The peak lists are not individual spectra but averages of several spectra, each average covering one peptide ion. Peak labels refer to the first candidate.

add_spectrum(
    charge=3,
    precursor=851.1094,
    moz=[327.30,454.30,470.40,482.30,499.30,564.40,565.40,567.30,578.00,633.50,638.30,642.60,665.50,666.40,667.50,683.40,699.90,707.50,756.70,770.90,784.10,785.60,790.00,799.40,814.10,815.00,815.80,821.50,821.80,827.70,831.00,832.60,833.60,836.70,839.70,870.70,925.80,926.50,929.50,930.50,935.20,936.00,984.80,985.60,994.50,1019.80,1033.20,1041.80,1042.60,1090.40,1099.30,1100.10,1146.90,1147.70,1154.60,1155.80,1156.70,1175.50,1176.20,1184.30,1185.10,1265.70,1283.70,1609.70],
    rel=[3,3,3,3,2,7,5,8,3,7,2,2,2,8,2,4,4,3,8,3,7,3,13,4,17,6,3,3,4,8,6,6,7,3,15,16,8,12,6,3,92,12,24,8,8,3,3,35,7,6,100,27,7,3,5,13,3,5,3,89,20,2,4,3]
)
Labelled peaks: 832.60 y7, 929.50 y8 +P, 1154.60 y10 +PK, 1283.70 y11 +E, 642.60 y11++, 756.70 y13++ +ID, 814.10 y14++ +D, 870.70 y15++ +I, 935.20 y16++ +E, 984.80 y17++ +V, 1041.80 y18++ +N, 1099.30 y19++ +D, 1155.80 y20++ +L, 1184.30 y21++ +G, 790.00 y21+++, 827.70 y22+++ +L, 470.40 b5, 683.40 b7 +NV, 1265.70 y11-H2O, 567.30 b6-NH3, 666.40 b7-NH3, 667.50 b7-NH3 iso1, 930.50 y8 iso1
Candidate sequences:
1) ALGLDNVEIDIDEPKPITNEDIK, probability 99%
Modifications: none; Elemental formula: C111H183N27O41; Calculated monoisotopic mass: 2550.3065 Da; Matched intensity: 65%; Protein match: Sulfite reductase [NADPH] subunit beta (sir1, Q1K9C2); Position in protein: 878-900; Order not fixed by the main ion series: I11-D12, P14-K15, I17-K23

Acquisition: Sample origin: Schizosaccharomyces pombe. The fragments were produced by CID. Fragments were measured at unit resolution, so match them within 0.5 m/z.